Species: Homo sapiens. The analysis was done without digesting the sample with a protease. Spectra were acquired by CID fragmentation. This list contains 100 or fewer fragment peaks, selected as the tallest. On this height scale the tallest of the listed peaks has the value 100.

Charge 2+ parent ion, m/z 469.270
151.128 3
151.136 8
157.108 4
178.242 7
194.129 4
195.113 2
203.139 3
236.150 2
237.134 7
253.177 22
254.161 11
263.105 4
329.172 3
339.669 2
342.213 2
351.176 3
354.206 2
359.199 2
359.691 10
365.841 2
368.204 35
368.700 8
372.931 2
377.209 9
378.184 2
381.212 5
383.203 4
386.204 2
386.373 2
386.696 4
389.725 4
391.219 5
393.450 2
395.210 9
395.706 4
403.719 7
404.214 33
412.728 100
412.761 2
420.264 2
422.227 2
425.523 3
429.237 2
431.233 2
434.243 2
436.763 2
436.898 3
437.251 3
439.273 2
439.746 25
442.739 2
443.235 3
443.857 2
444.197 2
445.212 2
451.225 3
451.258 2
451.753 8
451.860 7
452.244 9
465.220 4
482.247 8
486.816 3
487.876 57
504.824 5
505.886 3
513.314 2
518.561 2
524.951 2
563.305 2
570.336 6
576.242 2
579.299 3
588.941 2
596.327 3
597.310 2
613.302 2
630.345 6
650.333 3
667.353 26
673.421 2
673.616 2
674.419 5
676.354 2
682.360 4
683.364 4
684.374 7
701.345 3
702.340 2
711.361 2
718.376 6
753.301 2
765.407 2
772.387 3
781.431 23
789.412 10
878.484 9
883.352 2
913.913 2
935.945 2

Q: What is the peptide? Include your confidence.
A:
* RPNGGPRAL (secure)

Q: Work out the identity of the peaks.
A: 203.139 (y2); 236.150 (b2-H2O); 237.134 (b2-NH3); 254.161 (b2); 342.213 (y3-NH3); 351.176 (b3-NH3); 359.199 (b7-H2O++); 359.691 (b7-NH3++); 368.204 (b3); 391.219 (y8++); 395.210 (b8-NH3++); 403.719 (b8++); 465.220 (b5-NH3); 482.247 (b5); 513.314 (y5); 570.336 (y6); 579.299 (b6); 667.353 (y7-NH3); 684.374 (y7); 718.376 (b7-NH3); 781.431 (y8); 789.412 (b8-NH3)

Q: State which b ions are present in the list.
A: b2, b3, b5, b6 and b8.